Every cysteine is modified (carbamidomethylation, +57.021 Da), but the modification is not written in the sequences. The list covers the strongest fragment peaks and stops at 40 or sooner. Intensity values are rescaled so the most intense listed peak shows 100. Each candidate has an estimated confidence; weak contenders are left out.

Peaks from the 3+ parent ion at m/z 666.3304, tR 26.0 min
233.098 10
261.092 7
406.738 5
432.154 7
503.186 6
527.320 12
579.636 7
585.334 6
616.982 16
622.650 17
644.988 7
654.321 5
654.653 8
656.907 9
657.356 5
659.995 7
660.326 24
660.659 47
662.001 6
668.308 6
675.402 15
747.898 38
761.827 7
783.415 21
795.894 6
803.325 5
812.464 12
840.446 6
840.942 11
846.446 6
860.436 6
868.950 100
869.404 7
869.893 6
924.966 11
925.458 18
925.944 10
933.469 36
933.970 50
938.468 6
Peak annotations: 675.40 y6+; 812.46 y7+ +H; 406.74 y7++; 527.32 y9++ +KI; 747.90 y12++ +YYD; 783.42 y13++ +A; 840.45 y14++ +N; 868.95 y15++ +G; 579.64 y15+++; 933.47 y16++ +E; 622.65 y16+++; 261.09 b2+ +ME; 432.15 b4+ +GN; 503.19 b5+ +A; 761.83 b13++; 925.94 b16++ +LSK; 657.36 y11-H2O++; 860.44 y15-NH3++; 924.97 y16-NH3++; 233.10 a2+; 660.33 p-H2O+++; 660.66 p-NH3+++; 840.94 y14++ 13C; 933.97 y16++ 13C
Likeliest peptide: MEGNAYYDKIHAELSKK - near certain
PTMs: none; Elemental formula: C88H137N23O28S; Precursor error: -1.5 ppm; Cleavages seen: 10 of 16; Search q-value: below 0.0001; Residues the ladder does not order: Y6-D8, K9-I10, A12-E13, L14-K16

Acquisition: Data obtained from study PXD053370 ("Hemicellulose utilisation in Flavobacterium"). The biological source of the sample is Flavobacterium sp. F52. Recorded for this sample: material: whole cells; medium: minimal A medium with glucose. enzyme=trypsin. Instrument of acquisition: Orbitrap Fusion.